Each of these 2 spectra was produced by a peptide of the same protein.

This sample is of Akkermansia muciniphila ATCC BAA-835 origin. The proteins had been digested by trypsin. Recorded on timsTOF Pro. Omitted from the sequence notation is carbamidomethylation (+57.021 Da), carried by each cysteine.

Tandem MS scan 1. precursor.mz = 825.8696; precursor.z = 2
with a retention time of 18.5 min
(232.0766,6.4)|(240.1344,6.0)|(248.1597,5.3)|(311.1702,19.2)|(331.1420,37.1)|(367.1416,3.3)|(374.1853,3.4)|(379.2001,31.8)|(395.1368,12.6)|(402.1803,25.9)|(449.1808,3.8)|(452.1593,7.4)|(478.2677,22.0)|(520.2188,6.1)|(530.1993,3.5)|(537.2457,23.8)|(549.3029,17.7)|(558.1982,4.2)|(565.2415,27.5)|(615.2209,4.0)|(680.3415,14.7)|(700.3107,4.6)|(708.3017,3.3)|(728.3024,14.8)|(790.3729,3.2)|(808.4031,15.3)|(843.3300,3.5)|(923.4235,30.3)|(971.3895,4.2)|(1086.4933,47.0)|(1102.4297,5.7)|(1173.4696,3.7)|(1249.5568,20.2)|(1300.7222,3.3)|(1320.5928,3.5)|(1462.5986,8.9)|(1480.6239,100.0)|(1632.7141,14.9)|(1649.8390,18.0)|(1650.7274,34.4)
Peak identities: {"248.1597": "y2 +TK", "379.2001": "y3 +M", "478.2677": "y4 +V", "549.3029": "y5 +A", "680.3415": "y6 +M", "808.4031": "y7 +Q", "923.4235": "y8 +D", "1086.4933": "y9 +Y", "1249.5568": "y10 +Y", "1320.5928": "y11 +A", "1480.6239": "y12 +C", "331.1420": "b3 +GIC", "402.1803": "b4 +A", "565.2415": "b5 +Y", "728.3024": "b6 +Y", "843.3300": "b7 +D", "971.3895": "b8 +Q", "1102.4297": "b9 +M", "1173.4696": "b10 +A", "1462.5986": "y12-H2O", "374.1853": "a4", "537.2457": "a5", "700.3107": "a6", "1650.7274": "p", "232.0766": "CA internal", "395.1368": "CAY internal", "558.1982": "CAYY internal"}
Putative peptide: GICAYYDQMAVMTK
Est. probability: 99%

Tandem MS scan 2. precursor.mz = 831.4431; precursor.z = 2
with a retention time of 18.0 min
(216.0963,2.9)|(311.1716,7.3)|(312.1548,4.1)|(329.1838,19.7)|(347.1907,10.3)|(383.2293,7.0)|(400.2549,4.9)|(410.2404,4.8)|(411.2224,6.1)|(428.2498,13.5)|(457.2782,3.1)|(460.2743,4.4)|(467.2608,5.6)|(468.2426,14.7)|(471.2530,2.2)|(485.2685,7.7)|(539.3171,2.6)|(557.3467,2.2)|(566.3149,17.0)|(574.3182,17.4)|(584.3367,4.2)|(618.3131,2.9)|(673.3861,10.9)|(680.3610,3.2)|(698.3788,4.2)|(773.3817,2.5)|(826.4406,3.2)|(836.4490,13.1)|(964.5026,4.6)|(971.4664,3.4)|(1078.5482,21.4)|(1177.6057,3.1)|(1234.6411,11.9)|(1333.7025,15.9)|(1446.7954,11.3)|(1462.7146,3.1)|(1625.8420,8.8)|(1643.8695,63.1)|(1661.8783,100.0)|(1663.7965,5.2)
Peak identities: {"347.1907": "y3 +AEK", "460.2743": "y4 +L", "574.3182": "y5 +N", "673.3861": "y6 +V", "836.4490": "y7 +Y", "964.5026": "y8 +Q", "1078.5482": "y9 +N", "1177.6057": "y10 +V", "1234.6411": "y11 +G", "1333.7025": "y12 +V", "1446.7954": "y13 +I", "216.0963": "b2 +QS", "329.1838": "b3 +I", "428.2498": "b4 +V", "485.2685": "b5 +G", "584.3367": "b6 +V", "698.3788": "b7 +N", "826.4406": "b8 +Q", "311.1716": "b3-H2O", "312.1548": "b3-NH3", "410.2404": "b4-H2O", "411.2224": "b4-NH3", "467.2608": "b5-H2O", "468.2426": "b5-NH3", "680.3610": "b7-H2O", "400.2549": "a4", "457.2782": "a5", "1661.8783": "p"}
Putative peptide: QSIVGVNQYVNLAEK
Est. probability: 99%

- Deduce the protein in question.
  Methylmalonyl-CoA mutase (Amuc_1984, B2UNS9).

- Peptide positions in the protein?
  GICAYYDQMAVMTK (200-213), QSIVGVNQYVNLAEK (448-462).

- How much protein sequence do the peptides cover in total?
  Coverage by residue: 29 of 684 (4%).